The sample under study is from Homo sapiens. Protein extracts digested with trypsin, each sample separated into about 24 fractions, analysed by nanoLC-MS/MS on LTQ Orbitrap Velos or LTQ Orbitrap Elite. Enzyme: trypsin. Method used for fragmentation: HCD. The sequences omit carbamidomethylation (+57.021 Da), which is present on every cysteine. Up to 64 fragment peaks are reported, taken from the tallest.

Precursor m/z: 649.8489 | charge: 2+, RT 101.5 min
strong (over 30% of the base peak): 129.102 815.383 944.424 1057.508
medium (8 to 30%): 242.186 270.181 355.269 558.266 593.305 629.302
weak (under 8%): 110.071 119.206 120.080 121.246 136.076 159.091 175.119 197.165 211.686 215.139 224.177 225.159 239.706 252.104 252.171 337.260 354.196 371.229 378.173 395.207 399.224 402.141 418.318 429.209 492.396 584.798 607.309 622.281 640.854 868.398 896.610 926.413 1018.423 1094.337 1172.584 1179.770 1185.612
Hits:
  LKLEWAYGYR - 99%
Mods: none | Chemical formula: C63H91N15O15 | Precursor error: +1.0 ppm | Bonds covered: 8 of 9 | Protein's organism: Homo sapiens
Labelled peaks:
| m/z | ion |
|---|---|
| 175.119 | y1 |
| 395.207 | y3 |
| 558.266 | y4 |
| 629.302 | y5 |
| 815.383 | y6 |
| 944.424 | y7 |
| 1057.508 | y8 |
| 1185.612 | y9 |
| 593.305 | y9^2 |
| 242.186 | b2 |
| 355.269 | b3 |
| 378.173 | y3-NH3 |
| 926.413 | y7-H2O |
| 584.798 | y9-NH3^2 |
| 224.177 | b2-H2O |
| 225.159 | b2-NH3 |
| 337.260 | b3-H2O |
| 371.229 | internal KLE |
| 429.209 | internal LEW |
| 136.076 | Imm-Y |
| 159.091 | Imm-W |